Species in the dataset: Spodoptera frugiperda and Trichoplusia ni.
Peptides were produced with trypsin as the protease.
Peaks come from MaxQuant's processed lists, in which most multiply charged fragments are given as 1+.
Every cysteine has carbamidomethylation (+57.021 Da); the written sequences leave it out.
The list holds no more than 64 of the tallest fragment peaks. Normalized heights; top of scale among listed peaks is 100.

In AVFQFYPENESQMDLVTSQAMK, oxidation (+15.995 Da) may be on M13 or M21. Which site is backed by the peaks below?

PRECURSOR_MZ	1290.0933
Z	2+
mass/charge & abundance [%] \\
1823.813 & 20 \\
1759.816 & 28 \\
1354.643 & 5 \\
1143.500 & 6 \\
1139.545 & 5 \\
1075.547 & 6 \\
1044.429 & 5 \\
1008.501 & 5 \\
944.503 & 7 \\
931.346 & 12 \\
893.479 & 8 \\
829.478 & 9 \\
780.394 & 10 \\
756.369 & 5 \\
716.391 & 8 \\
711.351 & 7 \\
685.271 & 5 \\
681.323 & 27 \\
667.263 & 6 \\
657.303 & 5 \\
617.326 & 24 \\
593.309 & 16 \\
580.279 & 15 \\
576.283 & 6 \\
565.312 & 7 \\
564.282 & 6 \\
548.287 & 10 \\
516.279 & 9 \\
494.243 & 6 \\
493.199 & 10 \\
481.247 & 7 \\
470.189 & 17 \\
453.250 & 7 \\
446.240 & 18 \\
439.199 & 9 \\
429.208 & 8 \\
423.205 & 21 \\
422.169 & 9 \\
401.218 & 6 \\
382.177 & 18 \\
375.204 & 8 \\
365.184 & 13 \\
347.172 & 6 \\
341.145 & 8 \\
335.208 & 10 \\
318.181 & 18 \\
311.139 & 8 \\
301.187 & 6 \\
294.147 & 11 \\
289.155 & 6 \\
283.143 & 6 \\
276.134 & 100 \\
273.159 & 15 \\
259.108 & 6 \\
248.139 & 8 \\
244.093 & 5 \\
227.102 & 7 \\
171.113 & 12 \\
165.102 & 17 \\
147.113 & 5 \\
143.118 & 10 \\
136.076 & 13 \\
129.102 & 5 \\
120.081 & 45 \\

Site: M21. Peptide: AVFQFYPENESQMDLVTSQAM[Oxidation]K. M21, not M13, is consistent with y3 at 365.184, y5 at 580.279 and y6 at 681.323.

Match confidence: 0.99
Explained peaks: 120.081 immonium F | 1759.816 y16-CH4SO | 681.323 y6 | 617.326 y6-CH4SO | 423.205 internal-FQF | 1823.813 y16 | 318.181 b3 | 446.240 b4 | 470.189 internal-PENE | 593.309 b5 | 580.279 y5 | 136.076 immonium Y | 365.184 y3 | 171.113 b2 | 294.147 y2 | 143.118 a2 | 780.394 y7 | 439.199 internal-QFY | 516.279 y5-CH4SO | 829.478 y8-CH4SO | 375.204 internal-VFQ | 341.145 internal-PEN | 893.479 y8 | 716.391 y7-CH4SO | 429.208 b4-NH3 | 565.312 a5 | 944.503 y9-CH4SO | 1075.547 y10-CH4SO | 301.187 y3-CH4SO | 576.283 b5-NH3 | 147.113 y1 | 1139.545 y10 | 1008.501 y9 | 1354.643 y12 | 129.102 y1-H2O | 756.369 b6